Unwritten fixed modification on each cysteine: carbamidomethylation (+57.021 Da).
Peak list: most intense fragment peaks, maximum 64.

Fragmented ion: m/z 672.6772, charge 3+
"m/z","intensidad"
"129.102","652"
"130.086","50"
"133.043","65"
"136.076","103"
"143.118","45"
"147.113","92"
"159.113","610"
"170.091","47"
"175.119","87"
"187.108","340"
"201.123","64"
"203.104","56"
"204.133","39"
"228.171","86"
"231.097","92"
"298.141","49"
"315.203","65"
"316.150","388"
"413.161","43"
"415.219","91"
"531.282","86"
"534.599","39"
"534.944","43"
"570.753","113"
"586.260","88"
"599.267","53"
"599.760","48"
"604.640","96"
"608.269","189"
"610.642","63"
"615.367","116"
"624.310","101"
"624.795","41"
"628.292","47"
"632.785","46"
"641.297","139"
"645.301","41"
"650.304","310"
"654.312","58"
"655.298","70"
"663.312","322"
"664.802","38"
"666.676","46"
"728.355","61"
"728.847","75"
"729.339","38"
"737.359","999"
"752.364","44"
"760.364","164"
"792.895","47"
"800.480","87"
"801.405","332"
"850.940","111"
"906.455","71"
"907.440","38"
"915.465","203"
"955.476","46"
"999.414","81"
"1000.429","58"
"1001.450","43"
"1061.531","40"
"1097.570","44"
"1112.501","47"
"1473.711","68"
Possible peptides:
  SVEVKPEADCTGKSQRPK: secure, 99%
Modified residues: only the fixed ones
Molecular formula: C83H142N26O30S
Mass error: -0.4 ppm
Cleavages seen: 8 of 17
Cleavage: one end was not made by the enzyme
Order not fixed by the main ion series: S1-V2, P6-E7, A8-D9, C10-T11, G12-P17
Assigned peaks: 737.359 (y13²⁺); 129.102 (y1-H2O); 159.113 (a2); 316.150 (b3); 187.108 (b2); 801.405 (y14²⁺); 915.465 (y16²⁺); 850.940 (y15²⁺); 624.310 (y11²⁺); 147.113 (y1); 415.219 (b4); 800.480 (y7); 531.282 (y9²⁺); 228.171 (int VK); 728.847 (y13-NH3²⁺); 906.455 (y16-H2O²⁺); 1473.711 (y13); 133.043 (C(cam) immonium); 610.642 (y16³⁺); 728.355 (y13-H2O²⁺); 130.086 (y1-NH3); 298.141 (b3-H2O); 628.292 (b12-H2O²⁺); 792.895 (y14-NH3²⁺); 666.676 (parent-H2O³⁺); 955.476 (b9)

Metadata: Species sampled: Dicentrarchus labrax. Sample conditions: material: blood serum. Protease for the digest: trypsin. Recorded on Orbitrap Exploris 480.